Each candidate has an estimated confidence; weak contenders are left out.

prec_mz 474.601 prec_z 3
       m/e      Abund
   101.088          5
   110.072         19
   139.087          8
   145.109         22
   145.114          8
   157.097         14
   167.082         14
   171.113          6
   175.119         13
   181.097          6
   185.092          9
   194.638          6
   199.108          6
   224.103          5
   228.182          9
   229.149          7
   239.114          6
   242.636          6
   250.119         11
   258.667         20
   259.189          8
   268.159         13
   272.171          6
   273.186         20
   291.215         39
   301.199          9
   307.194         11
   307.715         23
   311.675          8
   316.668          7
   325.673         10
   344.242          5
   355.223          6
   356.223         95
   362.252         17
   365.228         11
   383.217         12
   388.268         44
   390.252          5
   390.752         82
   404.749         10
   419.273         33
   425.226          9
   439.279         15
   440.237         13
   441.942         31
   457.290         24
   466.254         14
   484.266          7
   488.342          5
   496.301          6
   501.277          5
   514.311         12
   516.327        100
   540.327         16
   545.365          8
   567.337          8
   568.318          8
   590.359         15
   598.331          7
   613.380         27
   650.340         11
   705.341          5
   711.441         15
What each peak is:
y1 +K[iTRAQ4plex]: 291.215
y2 +A: 362.252
y3 +G: 419.273
y4 +P: 516.327
y4++: 258.667
y5 +P: 613.380
y5++: 307.194
b2 +[iTRAQ4plex]-AK[iTRAQ4plex]: 488.342
b3 +G: 545.365
b3++: 273.186
y2-H2O: 344.242
b5-H3PO4: 711.441
b5-H3PO4++: 356.223
b6-H3PO4++: 404.749
precursor-H3PO4+++: 441.942
cleaved tag: 145.109
Likeliest peptide: [iTRAQ4plex]-AK[iTRAQ4plex]GPS[Phospho]PPGAK[iTRAQ4plex] (99%)
Modifications: an iTRAQ 4-plex tag on the N-terminus, an iTRAQ 4-plex tag on K2, phosphorylation on S5 and an iTRAQ 4-plex tag on K10; Molecular formula: C52[13C]9H105N15[15N]3O18P; Protein match: ATPase WRNIP1 (Wrnip1, Q91XU0); Position in protein: 61-70; Neutral mass: 1420.781 Da; Order taken from the database: A1-K2, P4-S5

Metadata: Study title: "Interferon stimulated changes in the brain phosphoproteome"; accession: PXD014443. Sample origin: Mus musculus. The study asks how type I interferon (IFN-α) changes protein phosphorylation in the brain. Primary mouse microglia and astrocytes were treated with IFN-α for 0, 5, 15 and 30 min, and cerebella of transgenic GIFN39 mice with brain-targeted IFN-α production were compared with wild-type mice. Conditions were multiplexed with isobaric labels, and peptides were split into phospho-enriched and non-phosphorylated populations with HILIC fractionation. Urea/thiourea lysis, reduction/alkylation, trypsin digestion, 4-plex iTRAQ labelling, phosphopeptide enrichment into single, multi and non-phosphorylated pools, offline HILIC fractionation (10 fractions), DDA on Q Exactive Plus. Experimental condition: material: primary astrocytes; extract: singly phosphorylated peptides; fraction: 2. Proteolysis was carried out with trypsin.